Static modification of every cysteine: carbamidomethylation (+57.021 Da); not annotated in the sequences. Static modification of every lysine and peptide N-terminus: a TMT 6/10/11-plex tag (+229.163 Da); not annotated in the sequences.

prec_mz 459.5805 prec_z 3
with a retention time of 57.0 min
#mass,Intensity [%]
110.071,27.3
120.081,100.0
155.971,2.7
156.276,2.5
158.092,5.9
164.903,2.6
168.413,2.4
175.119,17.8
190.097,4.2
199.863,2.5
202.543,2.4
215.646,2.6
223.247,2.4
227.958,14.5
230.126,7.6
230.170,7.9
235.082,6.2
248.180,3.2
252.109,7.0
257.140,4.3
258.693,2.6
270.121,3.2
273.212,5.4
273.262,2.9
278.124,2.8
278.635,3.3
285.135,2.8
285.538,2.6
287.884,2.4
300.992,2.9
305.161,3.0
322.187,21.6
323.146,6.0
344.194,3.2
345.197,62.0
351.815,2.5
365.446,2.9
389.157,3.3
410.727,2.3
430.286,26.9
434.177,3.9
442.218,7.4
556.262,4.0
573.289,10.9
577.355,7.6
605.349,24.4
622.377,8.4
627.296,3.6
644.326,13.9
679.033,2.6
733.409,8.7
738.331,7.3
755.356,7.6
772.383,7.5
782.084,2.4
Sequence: DLFQANHFR 99%
Molecular formula: C60[13C]4H94N17[15N]O16
Monoisotopic mass: 1375.7200 Da
Error: -0.2 ppm
Matched intensity: 78%
Marked peaks: 175.119 = y1 +R; 322.187 = y2 +F; 230.126 = y3 2+ +H; 573.289 = y4 +N; 644.326 = y5 +A; 772.383 = y6 +Q; 345.197 = b1 +D; 605.349 = b3 +LF; 733.409 = b4 +Q; 158.092 = y1-NH3; 305.161 = y2-NH3; 442.218 = y3-NH3; 556.262 = y4-NH3; 278.635 = y4-NH3 2+; 627.296 = y5-NH3; 755.356 = y6-NH3; 430.286 = a2; 577.355 = a3; 252.109 = int(NH); 257.140 = int(HF-CO); 285.135 = int(HF); 323.146 = int(ANH); 110.071 = imm. H; 120.081 = imm. F; 230.170 = cleaved tag

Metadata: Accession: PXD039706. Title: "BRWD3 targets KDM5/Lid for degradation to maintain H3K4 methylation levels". Organism of origin: Drosophila melanogaster. The protease here was trypsin. Which instrument and fragmentation? Orbitrap Fusion and HCD.